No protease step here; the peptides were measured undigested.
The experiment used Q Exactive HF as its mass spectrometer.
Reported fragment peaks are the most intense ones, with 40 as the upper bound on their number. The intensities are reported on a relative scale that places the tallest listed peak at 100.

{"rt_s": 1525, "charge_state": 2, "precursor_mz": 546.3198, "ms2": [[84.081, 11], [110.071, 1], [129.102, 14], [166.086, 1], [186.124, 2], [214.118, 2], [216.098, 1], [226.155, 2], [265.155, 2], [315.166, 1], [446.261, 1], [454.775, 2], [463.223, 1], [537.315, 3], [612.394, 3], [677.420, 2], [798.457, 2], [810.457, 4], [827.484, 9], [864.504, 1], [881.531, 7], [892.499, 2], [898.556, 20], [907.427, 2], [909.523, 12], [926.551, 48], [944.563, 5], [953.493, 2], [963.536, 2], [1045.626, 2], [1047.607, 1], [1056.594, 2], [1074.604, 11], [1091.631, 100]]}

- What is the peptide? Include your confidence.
  KARQKTNVF (high, 99%)

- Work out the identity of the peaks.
  - imm. K-NH3, 84.08
- y1, 166.09
- y2, 265.16
- internal TNV, 315.17
- b8-H2O^2+, 454.78
- y4-NH3, 463.22
- prec-H2O^2+, 537.32
- b5, 612.39
- b7-NH3, 810.46
- b7, 827.48
- y7, 892.50
- a8, 898.56
- b8-NH3, 909.52
- b8, 926.55
- y8, 963.54
- prec, 1091.63